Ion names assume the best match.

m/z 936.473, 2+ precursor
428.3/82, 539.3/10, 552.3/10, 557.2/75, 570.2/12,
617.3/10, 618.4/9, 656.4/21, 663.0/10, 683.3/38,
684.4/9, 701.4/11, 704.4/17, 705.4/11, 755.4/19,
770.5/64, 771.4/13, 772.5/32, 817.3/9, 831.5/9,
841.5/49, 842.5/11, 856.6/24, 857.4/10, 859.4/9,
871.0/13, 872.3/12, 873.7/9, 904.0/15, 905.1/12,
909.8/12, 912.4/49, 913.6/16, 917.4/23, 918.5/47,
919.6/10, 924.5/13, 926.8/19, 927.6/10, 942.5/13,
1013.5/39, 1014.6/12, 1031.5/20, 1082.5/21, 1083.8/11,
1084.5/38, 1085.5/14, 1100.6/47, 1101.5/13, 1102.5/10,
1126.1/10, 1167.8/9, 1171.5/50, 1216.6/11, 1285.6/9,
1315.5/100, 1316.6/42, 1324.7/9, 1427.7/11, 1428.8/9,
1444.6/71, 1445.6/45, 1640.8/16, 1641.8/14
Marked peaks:
428.3 → y4
557.2 → y5 +E
656.4 → y6 +V
770.5 → y7 +N
841.5 → y8 +A
942.5 → y9 +T
1013.5 → y10 +A
1100.6 → y11 +S
1171.5 → y12 +A
701.4 → b7
772.5 → b8 +A
859.4 → b9 +S
1031.5 → b11 +AT
1216.6 → b13 +AN
1315.5 → b14 +V
1444.6 → b15 +E
1640.8 → b17 +PV
539.3 → y5-H2O
924.5 → y9-H2O
570.2 → b6-H2O
683.3 → b7-H2O
912.4 → b10-H2O
1084.5 → b12-H2O
1427.7 → b15-NH3
684.4 → b7-H2O isotope
771.4 → y7 isotope
842.5 → y8 isotope
913.6 → b10-H2O isotope
1014.6 → y10 isotope
1085.5 → b12-H2O isotope
1101.5 → y11 isotope
1316.6 → b14 isotope
1428.8 → b15-NH3 isotope
1445.6 → b15 isotope
1641.8 → b17 isotope
ID: [Carbamidomethyl]-AAADTTLASATANVEPVGR
Assignment confidence: medium
Measured neutral mass: 1870.931 Da

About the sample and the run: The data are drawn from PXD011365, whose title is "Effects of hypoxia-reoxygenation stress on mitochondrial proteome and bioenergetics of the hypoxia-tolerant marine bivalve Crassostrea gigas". The sample was taken from Magallana gigas. Conditions of this sample: material: gill mitochondria; extract: phosphoprotein-enriched mitochondrial proteins. Proteins were subjected to digestion with trypsin. The fragmentation method was CID. Fragment m/z values are accurate only to about 0.5.